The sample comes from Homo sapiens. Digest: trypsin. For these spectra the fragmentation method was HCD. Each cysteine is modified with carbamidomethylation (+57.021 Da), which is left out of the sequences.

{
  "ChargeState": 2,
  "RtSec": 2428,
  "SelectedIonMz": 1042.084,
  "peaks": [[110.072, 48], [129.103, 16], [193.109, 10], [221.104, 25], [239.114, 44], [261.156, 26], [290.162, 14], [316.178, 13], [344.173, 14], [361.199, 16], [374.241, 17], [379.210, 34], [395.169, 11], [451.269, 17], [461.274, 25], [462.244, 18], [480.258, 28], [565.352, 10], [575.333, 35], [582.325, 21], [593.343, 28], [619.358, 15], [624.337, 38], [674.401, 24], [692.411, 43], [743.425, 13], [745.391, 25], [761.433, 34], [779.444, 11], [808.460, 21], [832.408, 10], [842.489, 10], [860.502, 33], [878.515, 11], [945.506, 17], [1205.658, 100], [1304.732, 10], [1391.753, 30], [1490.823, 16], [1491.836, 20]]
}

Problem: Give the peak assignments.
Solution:
261.156,y3
374.241,y4
461.274,y5
624.337,y6
808.460,y8
1205.658,y12
1304.732,y13
1391.753,y14
1490.823,y15
379.210,b3
480.258,b4
593.343,b5
692.411,b6
779.444,b7
878.515,b8
129.103,y1-H2O
361.199,b3-H2O
462.244,b4-H2O
575.333,b5-H2O
674.401,b6-H2O
761.433,b7-H2O
860.502,b8-H2O
565.352,a5
221.104,internal HT-H2O
239.114,internal HT
451.269,internal HTLV
582.325,internal PGKDAI
110.072,imm H
1491.836,y15 iso1

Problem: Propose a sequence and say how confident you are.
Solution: {"LQHTLVSVPGKDAIYSLGGK": "high"}

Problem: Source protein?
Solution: Kelch repeat and BTB domain-containing protein 4 (KBTBD4, Q9NVX7), residues 335 to 354.

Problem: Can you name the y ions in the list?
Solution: y3, y4, y5, y6, y8, y12, y13, y14 and y15.